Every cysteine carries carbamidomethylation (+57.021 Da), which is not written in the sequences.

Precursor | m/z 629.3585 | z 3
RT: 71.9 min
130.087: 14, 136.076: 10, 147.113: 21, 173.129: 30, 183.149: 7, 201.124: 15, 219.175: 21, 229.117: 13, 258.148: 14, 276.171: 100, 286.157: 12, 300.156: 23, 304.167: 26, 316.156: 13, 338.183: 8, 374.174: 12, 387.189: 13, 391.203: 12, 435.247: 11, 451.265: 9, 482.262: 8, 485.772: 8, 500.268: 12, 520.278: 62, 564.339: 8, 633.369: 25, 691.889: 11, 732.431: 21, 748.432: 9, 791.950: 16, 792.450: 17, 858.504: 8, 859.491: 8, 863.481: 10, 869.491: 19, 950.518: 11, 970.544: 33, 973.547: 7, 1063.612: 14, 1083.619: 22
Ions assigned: 147.113 is y1, 520.278 is y4, 633.369 is y5, 732.431 is y6, 869.491 is y7, 435.247 is y7 2+, 970.544 is y8, 485.772 is y8 2+, 1083.619 is y9, 691.889 is y12 2+, 748.432 is y13 2+, 791.950 is y14 2+, 304.167 is b2, 391.203 is b3, 130.087 is y1-NH3, 258.148 is y2-H2O, 286.157 is b2-H2O, 374.174 is b3-NH3, 276.171 is a2, 173.129 is int(SL-CO), 201.124 is int(SL), 229.117 is int(LD), 300.156 is int(LDA), 338.183 is int(THV), 387.189 is int(SLDA), 451.265 is int(ITHV), 792.450 is y14 2+ M+1
Proposed sequence: K[Formyl]FSLDALITHVLPFEK - 70% or [Formyl]-KFSLDALITHVLPFEK - 20%
The peaks do not settle the modification site.
Measured neutral mass: 1885.054 Da

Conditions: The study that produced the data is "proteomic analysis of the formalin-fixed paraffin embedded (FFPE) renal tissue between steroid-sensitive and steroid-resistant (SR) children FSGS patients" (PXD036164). Derived from Homo sapiens. Sample conditions: material: kidney biopsy, formalin-fixed paraffin-embedded; clinical group: focal segmental glomerulosclerosis (children). The proteins had been digested by trypsin. Mass spectrometer: Q Exactive HF. Fragmentation method: HCD.